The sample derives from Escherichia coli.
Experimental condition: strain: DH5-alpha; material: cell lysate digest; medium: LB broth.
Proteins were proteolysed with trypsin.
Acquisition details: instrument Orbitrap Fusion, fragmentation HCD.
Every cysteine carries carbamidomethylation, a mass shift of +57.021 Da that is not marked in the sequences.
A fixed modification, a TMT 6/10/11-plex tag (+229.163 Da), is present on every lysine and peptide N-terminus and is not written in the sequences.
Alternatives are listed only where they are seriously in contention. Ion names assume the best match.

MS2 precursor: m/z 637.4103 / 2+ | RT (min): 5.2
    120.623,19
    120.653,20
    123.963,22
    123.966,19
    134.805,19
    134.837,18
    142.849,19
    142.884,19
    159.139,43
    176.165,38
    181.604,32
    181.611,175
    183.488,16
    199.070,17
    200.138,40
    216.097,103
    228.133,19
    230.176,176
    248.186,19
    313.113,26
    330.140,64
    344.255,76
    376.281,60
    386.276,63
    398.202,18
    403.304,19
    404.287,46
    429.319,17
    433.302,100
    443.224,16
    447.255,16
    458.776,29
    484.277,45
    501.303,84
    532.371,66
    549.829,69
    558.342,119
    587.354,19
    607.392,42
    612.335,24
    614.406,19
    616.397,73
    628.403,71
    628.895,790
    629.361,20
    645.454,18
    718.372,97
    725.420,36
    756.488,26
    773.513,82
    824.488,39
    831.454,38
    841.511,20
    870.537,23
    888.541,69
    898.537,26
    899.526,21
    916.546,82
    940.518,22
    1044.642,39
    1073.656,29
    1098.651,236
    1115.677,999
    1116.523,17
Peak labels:
  376.281 y(1)
  386.276 b(1)
  433.302 y(2)
  484.277 b(2)-NH3
  501.303 b(2)
  532.371 y(3)
  612.335 b(3)-NH3
  628.403 precursor-H2O 2+
  628.895 precursor-NH3 2+
  629.361 b(3)
  645.454 y(4)
  725.420 b(4)-NH3
  756.488 y(5)-NH3
  773.513 y(5)
  824.488 b(5)-NH3
  841.511 b(5)
  870.537 y(6)-H2O
  888.541 y(6)
  898.537 b(6)
Best candidate: RDQLVGK (prob. 0.99)
Calculated monoisotopic mass: 1272.7920 Da | Precursor error: +11.0 ppm | Bond coverage: 6 of 6 | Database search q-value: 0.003 | Protein match: UPF0337 protein YjbJ (yjbJ, P68207) | Species: Escherichia coli | Precursor neutral mass: 1272.806 Da